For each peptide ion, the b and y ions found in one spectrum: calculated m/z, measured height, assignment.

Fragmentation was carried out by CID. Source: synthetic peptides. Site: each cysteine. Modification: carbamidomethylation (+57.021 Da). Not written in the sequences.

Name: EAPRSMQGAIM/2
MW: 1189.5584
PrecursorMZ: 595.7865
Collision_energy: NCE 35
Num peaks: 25
201.087 1 b2
263.142 18 y2
271.140 1 b5^2
298.140 1 b3
334.180 1 y3
391.201 4 y4
429.200 1 b8^2
447.220 2 y8^2
454.241 3 b4
464.719 36 b9^2
495.747 24 y9^2
519.260 3 y5
521.261 100 b10^2
531.265 5 y10^2
541.273 3 b5
650.300 1 y6
672.313 3 b6
737.332 2 y7
800.372 10 b7
857.393 2 b8
893.433 1 y8
928.431 33 b9
990.486 3 y9
1041.515 6 b10
1061.523 1 y10

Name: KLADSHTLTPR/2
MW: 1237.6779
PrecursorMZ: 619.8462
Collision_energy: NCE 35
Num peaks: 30
175.119 1 y1
242.186 3 b2
258.145 1 b5^2
272.172 17 y2
294.179 1 y5^2
313.223 5 b3
362.709 3 y6^2
373.219 23 y3
377.198 2 b7^2
406.225 7 y7^2
428.250 32 b4
433.740 2 b8^2
463.738 6 y8^2
484.264 3 b9^2
486.303 14 y4
499.257 34 y9^2
515.282 6 b5
532.790 4 b10^2
555.799 100 y10^2
587.351 50 y5
652.341 14 b6
724.410 22 y6
753.389 6 b7
811.442 69 y7
866.473 14 b8
926.469 23 y8
967.521 15 b9
997.506 46 y9
1064.573 3 b10
1110.590 20 y10

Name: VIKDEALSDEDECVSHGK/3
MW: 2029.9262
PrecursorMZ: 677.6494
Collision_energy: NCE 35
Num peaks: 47
204.134 2 y2
213.160 3 b2
264.150 1 y5^2
293.166 13 b5^2
341.193 9 y3
341.255 9 b3
344.166 5 y6^2
385.226 1 b7^2
408.687 12 y7^2
428.225 19 y4
456.282 5 b4
466.201 6 y8^2
486.256 7 b9^2
527.294 7 y5
530.722 10 y9^2
550.777 5 b10^2
585.324 21 b5
588.235 7 y10^2
608.291 3 b11^2
631.751 11 y11^2
656.361 19 b6
672.812 1 b12^2
687.324 9 y6
688.293 6 y12^2
723.812 8 y13^2
752.827 1 b13^2
769.445 8 b7
788.333 13 y14^2
802.361 4 b14^2
816.367 14 y7
845.847 58 y15^2
845.877 58 b15^2
856.477 5 b8
909.894 100 y16^2
914.407 9 b16^2
931.394 9 y8
942.918 5 b17^2
966.436 5 y17^2
971.504 6 b9
1060.436 3 y9
1100.547 2 b10
1175.463 4 y10
1215.574 5 b11
1262.495 2 y11
1344.617 1 b12
1446.617 1 y13
1504.647 1 b13

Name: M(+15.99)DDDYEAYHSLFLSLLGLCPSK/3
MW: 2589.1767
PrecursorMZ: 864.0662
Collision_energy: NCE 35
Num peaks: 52
246.118 1 y4^2
263.070 1 b2
331.171 14 y6^2
331.198 14 y3
378.097 1 b3
387.713 1 y7^2
444.255 2 y8^2
491.228 23 y4
493.124 3 b4
544.313 1 y10^2
604.312 17 y5
622.214 3 b10^2
656.187 3 b5
661.334 100 y6
674.389 1 y12^2
678.756 4 b11^2
752.290 11 b12^2
774.418 45 y7
785.229 2 b6
786.434 7 y14^2
808.832 22 b13^2
852.348 11 b14^2
856.267 2 b7
867.966 1 y15^2
887.502 8 y8
903.485 4 y16^2
908.890 24 b15^2
965.432 66 b16^2
968.006 2 y17^2
974.534 19 y9
1019.330 2 b8
1049.537 4 y18^2
1050.485 48 b18^2
1087.618 11 y10
1107.051 3 y19^2
1130.500 42 b19^2
1164.564 5 y20^2
1179.027 1 b20^2
1222.078 3 y21^2
1222.543 15 b21^2
1234.686 6 y11
1243.421 1 b10
1347.771 1 y12
1356.505 4 b11
1434.802 1 y13
1503.573 2 b12
1571.861 1 y14
1616.657 2 b13
1703.689 1 b14
1816.773 1 b15
1929.858 1 b16
1986.879 1 b17

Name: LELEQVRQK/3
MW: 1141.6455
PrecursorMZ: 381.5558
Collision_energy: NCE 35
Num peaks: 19
138.089 1 y2^2
147.113 1 y1
216.140 1 y3^2
243.134 14 b2
265.674 1 y4^2
275.171 1 y2
329.703 1 y5^2
356.218 1 b3
394.225 4 y6^2
431.272 1 y3
450.767 100 y7^2
485.261 1 b4
515.288 19 y8^2
530.341 1 y4
613.319 1 b5
658.399 1 y5
712.388 1 b6
787.442 1 y6
868.489 1 b7

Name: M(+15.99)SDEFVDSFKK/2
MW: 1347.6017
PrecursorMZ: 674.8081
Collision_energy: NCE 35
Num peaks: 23
235.075 27 b2
275.208 7 y2
350.102 22 b3
362.205 2 y6^2
422.276 8 y3
435.740 4 y7^2
479.144 31 b4
500.261 19 y8^2
509.308 100 y4
557.774 20 y9^2
601.290 6 y10^2
624.335 91 y5
626.213 29 b5
723.404 67 y6
725.281 21 b6
840.308 42 b7
870.472 88 y7
927.340 2 b8
999.515 78 y8
1074.408 11 b9
1114.542 40 y9
1201.573 19 y10
1202.503 20 b10

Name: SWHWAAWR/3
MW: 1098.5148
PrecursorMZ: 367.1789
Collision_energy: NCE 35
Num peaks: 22
175.119 3 y1
181.103 1 y2^2
206.092 1 b3^2
216.621 11 y3^2
252.140 3 y4^2
274.119 13 b2
299.132 10 b4^2
334.651 34 b5^2
345.180 12 y5^2
361.198 73 y2
411.178 9 b3
413.709 100 y6^2
432.235 71 y3
463.209 1 b7^2
503.272 12 y4
506.749 61 y7^2
597.257 3 b4
668.294 5 b5
689.352 6 y5
739.331 1 b6
826.411 1 y6
925.410 1 b7

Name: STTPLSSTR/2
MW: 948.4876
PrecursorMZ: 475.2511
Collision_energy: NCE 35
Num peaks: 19
175.119 8 y1
189.087 7 b2
225.619 1 y4^2
276.167 2 y2
282.161 1 y5^2
290.135 6 b3
330.687 28 y6^2
363.199 7 y3
381.211 67 y7^2
387.187 1 b4
450.231 11 y4
500.271 3 b5
563.315 4 y5
587.304 2 b6
660.367 100 y6
674.336 1 b7
761.415 22 y7
775.383 2 b8
862.463 1 y8

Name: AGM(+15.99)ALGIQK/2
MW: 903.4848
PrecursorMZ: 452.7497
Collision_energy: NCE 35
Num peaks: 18
129.066 2 b2
147.113 10 y1
223.142 1 y4^2
275.171 18 y2
276.101 24 b3
315.203 2 y6^2
347.138 26 b4
388.720 100 y7^2
417.231 20 y8^2
445.277 91 y4
460.222 16 b5
517.244 8 b6
558.361 42 y5
629.398 54 y6
630.328 43 b7
758.387 23 b8
776.433 6 y7
833.455 2 y8

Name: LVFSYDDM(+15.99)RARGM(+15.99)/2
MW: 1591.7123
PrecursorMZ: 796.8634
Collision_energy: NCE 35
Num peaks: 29
223.075 1 y2
360.228 13 b3
377.178 34 y6^2
379.176 9 y3
434.692 51 y7^2
447.260 8 b4
450.213 15 y4
492.205 4 y8^2
572.261 3 b9^2
573.737 6 y9^2
606.314 9 y5
610.324 19 b5
617.253 10 y10^2
685.830 96 b11^2
690.787 52 y11^2
714.340 39 b12^2
725.350 54 b6
740.321 29 y12^2
753.349 100 y6
840.377 77 b7
868.376 38 y7
983.403 5 y8
987.413 2 b8
1143.514 14 b9
1146.467 1 y9
1214.551 9 b10
1233.499 1 y10
1380.567 2 y11
1427.674 2 b12

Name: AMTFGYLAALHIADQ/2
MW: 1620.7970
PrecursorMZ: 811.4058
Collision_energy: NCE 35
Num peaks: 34
262.103 22 y2
304.133 4 b3
333.140 6 y3
384.206 1 y7^2
446.225 16 y4
451.201 2 b4
476.267 1 y9^2
508.222 3 b5
557.798 1 y10^2
583.283 71 y5
586.309 1 y11^2
588.797 4 b11^2
645.339 5 b12^2
659.843 6 y12^2
671.286 15 b6
680.858 6 b13^2
696.367 46 y6
710.367 23 y13^2
738.371 36 b14^2
767.405 100 y7
784.370 23 b7
838.442 79 y8
855.407 25 b8
926.444 22 b9
951.526 45 y9
1039.528 35 b10
1114.589 16 y10
1171.611 30 y11
1176.587 33 b11
1289.671 31 b12
1318.679 11 y12
1360.708 90 b13
1419.727 6 y13
1475.735 41 b14

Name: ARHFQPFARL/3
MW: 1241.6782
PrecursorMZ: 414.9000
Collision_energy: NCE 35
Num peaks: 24
132.102 2 y1
180.124 1 y3^2
183.106 1 b3^2
228.146 3 b2
256.640 4 b4^2
288.203 1 y2
302.184 47 y5^2
320.669 100 b5^2
359.240 7 y3
365.204 19 b3
366.214 4 y6^2
369.196 3 b6^2
439.748 2 y7^2
442.730 1 b7^2
478.248 1 b8^2
506.309 8 y4
508.277 2 y8^2
512.273 14 b4
556.299 4 b9^2
586.328 2 y9^2
603.361 83 y5
640.331 17 b5
731.420 2 y6
878.488 1 y7

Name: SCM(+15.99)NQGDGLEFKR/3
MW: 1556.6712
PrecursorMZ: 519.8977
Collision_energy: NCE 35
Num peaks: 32
152.111 1 y2^2
175.119 2 y1
225.645 2 y3^2
248.070 16 b2
290.166 1 y4^2
303.214 3 y2
346.708 2 y5^2
375.219 29 y6^2
395.105 2 b3
432.732 4 y7^2
450.282 8 y3
461.243 16 y8^2
509.148 3 b4
525.272 1 y9^2
579.325 11 y4
582.294 34 y10^2
637.207 4 b5
655.812 100 y11^2
692.287 2 b12^2
692.409 2 y5
694.228 1 b6
735.827 3 y12^2
749.430 7 y6
809.255 5 b7
864.457 1 y7
866.277 2 b8
921.479 2 y8
979.361 1 b9
1049.537 1 y9
1108.403 1 b10
1163.580 1 y10
1255.472 1 b11

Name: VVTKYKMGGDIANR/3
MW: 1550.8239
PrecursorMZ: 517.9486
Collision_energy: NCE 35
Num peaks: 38
175.119 2 y1
199.144 7 b2
237.145 1 y4^2
289.162 1 y2
296.179 1 b5^2
300.192 2 b3
323.169 1 y6^2
351.680 1 y7^2
360.199 10 y3
360.226 10 b6^2
417.200 4 y8^2
425.746 3 b7^2
428.287 1 b4
454.257 1 b8^2
473.283 12 y4
481.248 4 y9^2
482.768 2 b9^2
540.281 7 b10^2
562.779 24 y10^2
588.310 4 y5
591.350 2 b5
596.823 1 b11^2
626.827 14 y11^2
632.342 1 b12^2
645.331 6 y6
677.351 100 y12^2
689.363 1 b13^2
702.353 14 y7
719.445 3 b6
726.885 12 y13^2
833.393 10 y8
850.486 1 b7
907.507 1 b8
961.488 2 y9
964.528 1 b9
1079.555 1 b10
1124.552 3 y10
1192.639 1 b11